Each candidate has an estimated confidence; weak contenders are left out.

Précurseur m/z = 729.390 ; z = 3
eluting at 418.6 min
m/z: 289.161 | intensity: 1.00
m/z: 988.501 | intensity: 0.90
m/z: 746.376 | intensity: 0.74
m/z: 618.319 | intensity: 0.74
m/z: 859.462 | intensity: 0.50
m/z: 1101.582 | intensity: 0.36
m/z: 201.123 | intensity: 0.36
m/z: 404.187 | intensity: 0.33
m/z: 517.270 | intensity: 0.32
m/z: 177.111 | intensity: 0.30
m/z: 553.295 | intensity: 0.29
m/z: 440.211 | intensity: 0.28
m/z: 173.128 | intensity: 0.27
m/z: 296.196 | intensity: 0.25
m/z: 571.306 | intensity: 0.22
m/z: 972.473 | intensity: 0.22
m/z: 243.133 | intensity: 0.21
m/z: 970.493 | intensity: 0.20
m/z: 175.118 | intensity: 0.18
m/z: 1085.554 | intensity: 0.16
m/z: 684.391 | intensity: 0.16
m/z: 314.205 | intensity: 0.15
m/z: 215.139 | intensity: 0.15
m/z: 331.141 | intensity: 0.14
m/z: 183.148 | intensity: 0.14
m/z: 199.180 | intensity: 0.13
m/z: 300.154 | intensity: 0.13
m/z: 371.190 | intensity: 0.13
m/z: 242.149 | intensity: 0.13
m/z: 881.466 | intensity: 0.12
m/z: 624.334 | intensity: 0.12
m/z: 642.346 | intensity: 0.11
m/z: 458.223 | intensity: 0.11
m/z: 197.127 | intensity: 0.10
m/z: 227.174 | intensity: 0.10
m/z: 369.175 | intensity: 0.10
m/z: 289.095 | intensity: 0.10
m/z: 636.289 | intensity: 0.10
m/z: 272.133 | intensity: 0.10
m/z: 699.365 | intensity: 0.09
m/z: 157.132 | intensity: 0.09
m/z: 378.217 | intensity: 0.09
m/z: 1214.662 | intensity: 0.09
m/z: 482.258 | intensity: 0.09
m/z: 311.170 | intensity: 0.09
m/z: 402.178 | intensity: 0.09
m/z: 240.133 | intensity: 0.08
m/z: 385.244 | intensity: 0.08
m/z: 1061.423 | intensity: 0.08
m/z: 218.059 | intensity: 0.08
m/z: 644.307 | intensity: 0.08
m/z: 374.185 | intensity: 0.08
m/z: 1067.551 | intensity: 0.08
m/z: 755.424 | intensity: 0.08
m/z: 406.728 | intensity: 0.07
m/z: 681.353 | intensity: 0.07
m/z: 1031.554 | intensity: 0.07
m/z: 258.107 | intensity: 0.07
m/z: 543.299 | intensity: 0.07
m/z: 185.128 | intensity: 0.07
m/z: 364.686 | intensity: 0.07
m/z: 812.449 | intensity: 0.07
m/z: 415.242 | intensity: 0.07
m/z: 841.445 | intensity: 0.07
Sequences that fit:
1. ISLADALAGC[Carbamidomethyl]LIEIQTLDNR (0.99)
Modified residues: carbamidomethylation on C10
Formula: C93H160N26O32S
Monoisotopic mass: 2185.1413 Da
Explained intensity: 82%
Cleavages seen: 17 of 19
Protein match: DnaJ homolog subfamily B member 13 (TRIADDRAFT_25148, B3RYC3)
Position in protein: 235-254
Neutral mass: 2185.148 Da
Residues whose order the peaks leave open: I1-S2, D5-A6
Marked peaks:
m/z: 289.161 | intensity: 1.00 | assignment: y2
m/z: 988.501 | intensity: 0.90 | assignment: y8
m/z: 746.376 | intensity: 0.74 | assignment: y6
m/z: 618.319 | intensity: 0.74 | assignment: y5
m/z: 859.462 | intensity: 0.50 | assignment: y7
m/z: 1101.582 | intensity: 0.36 | assignment: y9
m/z: 201.123 | intensity: 0.36 | assignment: b2
m/z: 404.187 | intensity: 0.33 | assignment: y3
m/z: 517.270 | intensity: 0.32 | assignment: y4
m/z: 177.111 | intensity: 0.30 | assignment: ?
m/z: 553.295 | intensity: 0.29 | assignment: b6-H2O
m/z: 440.211 | intensity: 0.28 | assignment: ?
m/z: 173.128 | intensity: 0.27 | assignment: a2
m/z: 296.196 | intensity: 0.25 | assignment: b3-H2O
m/z: 571.306 | intensity: 0.22 | assignment: b6
m/z: 972.473 | intensity: 0.22 | assignment: b10
m/z: 243.133 | intensity: 0.21 | assignment: IE internal
m/z: 970.493 | intensity: 0.20 | assignment: y8-H2O
m/z: 175.118 | intensity: 0.18 | assignment: y1
m/z: 1085.554 | intensity: 0.16 | assignment: b11
m/z: 684.391 | intensity: 0.16 | assignment: b7
m/z: 314.205 | intensity: 0.15 | assignment: b3
m/z: 215.139 | intensity: 0.15 | assignment: TL internal
m/z: 331.141 | intensity: 0.14 | assignment: GC[Carbamidomethyl]L internal
m/z: 183.148 | intensity: 0.14 | assignment: ?
m/z: 199.180 | intensity: 0.13 | assignment: LI-CO internal
m/z: 300.154 | intensity: 0.13 | assignment: LAD internal
m/z: 371.190 | intensity: 0.13 | assignment: EIQ internal
m/z: 242.149 | intensity: 0.13 | assignment: IQ internal
m/z: 881.466 | intensity: 0.12 | assignment: ?
m/z: 624.334 | intensity: 0.12 | assignment: ?
m/z: 642.346 | intensity: 0.11 | assignment: ?
m/z: 458.223 | intensity: 0.11 | assignment: QTLD internal
m/z: 197.127 | intensity: 0.10 | assignment: TL-H2O internal
m/z: 227.174 | intensity: 0.10 | assignment: LI internal
m/z: 369.175 | intensity: 0.10 | assignment: ?
m/z: 289.095 | intensity: 0.10 | assignment: AGC[Carbamidomethyl] internal
m/z: 636.289 | intensity: 0.10 | assignment: ?
m/z: 272.133 | intensity: 0.10 | assignment: y2-NH3
m/z: 699.365 | intensity: 0.09 | assignment: ?
m/z: 157.132 | intensity: 0.09 | assignment: LA-CO internal
m/z: 378.217 | intensity: 0.09 | assignment: ?
m/z: 1214.662 | intensity: 0.09 | assignment: y10
m/z: 482.258 | intensity: 0.09 | assignment: b5-H2O
m/z: 311.170 | intensity: 0.09 | assignment: ?
m/z: 402.178 | intensity: 0.09 | assignment: LAGC[Carbamidomethyl] internal
m/z: 240.133 | intensity: 0.08 | assignment: ?
m/z: 385.244 | intensity: 0.08 | assignment: b4
m/z: 1061.423 | intensity: 0.08 | assignment: ?
m/z: 218.059 | intensity: 0.08 | assignment: GC[Carbamidomethyl] internal
m/z: 644.307 | intensity: 0.08 | assignment: ?
m/z: 374.185 | intensity: 0.08 | assignment: ?
m/z: 1067.551 | intensity: 0.08 | assignment: b11-H2O
m/z: 755.424 | intensity: 0.08 | assignment: b8
m/z: 406.728 | intensity: 0.07 | assignment: ?
m/z: 681.353 | intensity: 0.07 | assignment: ?
m/z: 1031.554 | intensity: 0.07 | assignment: ?
m/z: 258.107 | intensity: 0.07 | assignment: ADA internal
m/z: 543.299 | intensity: 0.07 | assignment: ?
m/z: 185.128 | intensity: 0.07 | assignment: LA internal
m/z: 364.686 | intensity: 0.07 | assignment: y6-H2O++
m/z: 812.449 | intensity: 0.07 | assignment: b9
m/z: 415.242 | intensity: 0.07 | assignment: ?
m/z: 841.445 | intensity: 0.07 | assignment: y7-H2O

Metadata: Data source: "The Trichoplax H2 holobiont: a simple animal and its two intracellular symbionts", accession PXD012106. Taxonomy: Trichoplax sp. H2. Experimental condition: material: whole animals. Enzymatic digestion was performed using trypsin. The measurements used Q Exactive as the mass spectrometer and HCD for fragmentation.